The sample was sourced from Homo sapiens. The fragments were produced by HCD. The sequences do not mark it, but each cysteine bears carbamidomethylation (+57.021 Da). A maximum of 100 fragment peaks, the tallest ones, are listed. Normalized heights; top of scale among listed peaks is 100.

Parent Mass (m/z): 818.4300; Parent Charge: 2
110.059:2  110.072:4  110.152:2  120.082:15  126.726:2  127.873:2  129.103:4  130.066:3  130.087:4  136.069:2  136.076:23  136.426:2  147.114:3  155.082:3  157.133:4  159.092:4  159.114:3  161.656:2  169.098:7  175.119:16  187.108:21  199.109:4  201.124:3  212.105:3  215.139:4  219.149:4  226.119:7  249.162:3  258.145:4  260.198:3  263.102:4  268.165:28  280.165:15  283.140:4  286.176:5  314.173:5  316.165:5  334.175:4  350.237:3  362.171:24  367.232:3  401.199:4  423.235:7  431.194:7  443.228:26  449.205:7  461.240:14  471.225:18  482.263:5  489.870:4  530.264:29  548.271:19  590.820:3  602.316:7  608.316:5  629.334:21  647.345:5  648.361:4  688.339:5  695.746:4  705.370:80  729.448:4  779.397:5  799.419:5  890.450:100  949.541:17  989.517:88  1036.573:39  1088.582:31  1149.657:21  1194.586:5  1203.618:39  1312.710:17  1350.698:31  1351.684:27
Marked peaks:
y1 +R 175.119
y3 +TF 423.235
y5 +GQ 608.316
y6 +P 705.370
y8 +AN 890.450
y9 +V 989.517
y10 +V 1088.582
y11 +D 1203.618
y11²⁺ 602.316
b2 +VS 187.108
b3 +V 286.176
b5 +FD 548.271
b6 +V 647.345
y6-NH3 688.339
b2-H2O 169.098
b3-H2O 268.165
b5-H2O 530.264
b6-H2O 629.334
a2 159.114
internal-PG 155.082
internal-NP 212.105
internal-FD 263.102
internal-ANP 283.140
internal-DVV 314.173
internal-SVF-H2O 316.165
internal-SVF 334.175
internal-VFD 362.171
internal-SVFD 449.205
internal-VFDV 461.240
imm F 120.082
Potential peptides:
1. VSVFDVVANPGQTFR [99%]
Modifications: none; Formula: C74H114N20O22; Monoisotopic mass: 1634.8417 Da; Error: +2.3 ppm; Source protein: Hyaluronidase-1 (HYAL1, Q12794); Protein's organism: Homo sapiens; Measured neutral mass: 1634.845 Da